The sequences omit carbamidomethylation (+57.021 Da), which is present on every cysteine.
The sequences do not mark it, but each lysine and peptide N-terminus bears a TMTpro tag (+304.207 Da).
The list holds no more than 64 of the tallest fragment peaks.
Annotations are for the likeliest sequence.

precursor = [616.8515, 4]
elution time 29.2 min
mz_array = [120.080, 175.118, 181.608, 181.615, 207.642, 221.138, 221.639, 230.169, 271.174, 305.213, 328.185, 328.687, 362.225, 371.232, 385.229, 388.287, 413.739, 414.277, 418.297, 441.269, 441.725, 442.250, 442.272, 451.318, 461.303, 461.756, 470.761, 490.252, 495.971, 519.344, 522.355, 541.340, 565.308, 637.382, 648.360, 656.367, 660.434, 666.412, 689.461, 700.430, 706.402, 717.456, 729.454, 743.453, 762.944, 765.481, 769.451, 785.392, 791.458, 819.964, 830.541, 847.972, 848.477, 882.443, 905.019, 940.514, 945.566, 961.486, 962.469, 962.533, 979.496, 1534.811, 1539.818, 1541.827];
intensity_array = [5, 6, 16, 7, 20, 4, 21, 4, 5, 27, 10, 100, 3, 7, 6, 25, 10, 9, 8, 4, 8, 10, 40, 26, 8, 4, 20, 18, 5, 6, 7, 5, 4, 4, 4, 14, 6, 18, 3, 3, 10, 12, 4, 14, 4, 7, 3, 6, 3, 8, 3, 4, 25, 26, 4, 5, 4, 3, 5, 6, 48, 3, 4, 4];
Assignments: {"175.118": "y1+", "565.308": "y4+", "785.392": "y6+", "882.443": "y7+", "441.725": "y7++", "979.496": "y8+", "490.252": "y8++", "706.402": "y9++", "762.944": "y10++", "791.458": "y11++", "819.964": "y12++", "848.477": "y13++", "905.019": "y14++", "962.533": "y15++", "442.272": "b1+", "221.639": "b1++", "541.340": "b2+", "271.174": "b2++", "656.367": "b3+", "328.687": "b3++", "769.451": "b4+", "385.229": "b4++", "413.739": "b5++", "442.250": "b6++", "940.514": "b7+", "470.761": "b7++", "743.453": "b9++", "495.971": "b9+++", "962.469": "y8-NH3+", "461.756": "b7-H2O++", "414.277": "a1+", "328.185": "int VDL", "660.434": "int GGLK", "305.213": "cleaved tag"}
Peptide candidates:
* HVDLGGGLKPPGYYVQR, 99%
Formula: C101[13C]14H180N26[15N]4O29
Monoisotopic mass: 2463.3884 Da
Matched intensity: 68%
Bonds covered: 13 of 16
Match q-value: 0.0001
Protein match: E3 ubiquitin-protein ligase HECTD1 (HECTD1, Q9ULT8)
Location: 2206-2222
Taxon: Homo sapiens
Neutral mass: 2463.377 Da
Order not fixed by the main ion series: G12-Y13, Y14-Q16

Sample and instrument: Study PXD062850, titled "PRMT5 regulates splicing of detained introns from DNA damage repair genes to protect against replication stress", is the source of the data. The material is from Homo sapiens. Conditions of this sample: material: Merkel cell carcinoma cells. The protein sample was treated with trypsin for digestion. Run on Orbitrap Eclipse, fragmented with HCD.